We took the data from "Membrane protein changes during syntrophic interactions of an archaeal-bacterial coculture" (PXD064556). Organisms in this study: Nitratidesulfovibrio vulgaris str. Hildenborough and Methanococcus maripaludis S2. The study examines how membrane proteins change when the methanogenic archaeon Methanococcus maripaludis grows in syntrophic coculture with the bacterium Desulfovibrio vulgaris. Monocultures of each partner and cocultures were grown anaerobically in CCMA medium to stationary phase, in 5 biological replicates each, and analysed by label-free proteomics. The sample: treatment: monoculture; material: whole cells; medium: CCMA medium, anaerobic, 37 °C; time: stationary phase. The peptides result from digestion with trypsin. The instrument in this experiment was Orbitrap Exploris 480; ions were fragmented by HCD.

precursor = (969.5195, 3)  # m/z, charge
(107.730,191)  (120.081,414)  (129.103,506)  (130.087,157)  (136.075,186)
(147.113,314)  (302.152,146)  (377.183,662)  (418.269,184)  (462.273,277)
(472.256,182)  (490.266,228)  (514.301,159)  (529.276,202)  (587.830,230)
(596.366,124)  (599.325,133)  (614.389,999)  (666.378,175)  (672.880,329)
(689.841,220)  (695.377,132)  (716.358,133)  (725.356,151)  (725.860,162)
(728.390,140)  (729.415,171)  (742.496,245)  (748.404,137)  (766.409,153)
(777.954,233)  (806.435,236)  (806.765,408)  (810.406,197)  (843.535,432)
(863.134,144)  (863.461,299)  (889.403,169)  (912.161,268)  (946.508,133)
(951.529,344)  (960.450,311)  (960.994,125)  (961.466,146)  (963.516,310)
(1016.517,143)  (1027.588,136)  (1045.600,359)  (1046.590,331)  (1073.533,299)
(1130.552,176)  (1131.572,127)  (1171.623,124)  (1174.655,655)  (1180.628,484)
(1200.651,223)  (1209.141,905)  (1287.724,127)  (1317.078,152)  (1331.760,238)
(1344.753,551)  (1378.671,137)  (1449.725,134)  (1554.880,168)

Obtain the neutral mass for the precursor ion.
2905.537 Da [(m/z − 1.00728) × 3].

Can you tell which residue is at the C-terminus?
It is lysine (K).

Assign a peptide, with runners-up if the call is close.
1. ATFGIGPGDKATFDALGIEW[Oxidation]TKPVGTIK | probable

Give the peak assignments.
ion	m/z
y6	614.389
y23 2+	1209.141
b4	377.183
y10	1174.655
y12	1344.753
y1-H2O	129.103
y22 2+	1180.628
y8	843.535
F immonium	120.081
y9	1045.600
y12 2+	672.880
y1	147.113
prec-H2O 3+	963.516
y25 3+ isotope	863.461
a5	462.273
y26 3+	912.161
y7	742.496
y10 2+	587.830
b5	490.266
b14 2+	689.841
b6-H2O	529.276
b17 2+	810.406
y4	418.269
b5-H2O	472.256
y13 2+	729.415
b15 2+ isotope	725.860
y9-H2O 2+	514.301
y1-NH3	130.087
b15 2+	725.356
b3-H2O	302.152
y25 3+	863.134
b14	1378.671
y9-H2O	1027.588
b15	1449.725
b15-H2O 2+	716.358
y17 2+	946.508
y11	1287.724
y22-H2O 2+	1171.623
y6-H2O	596.366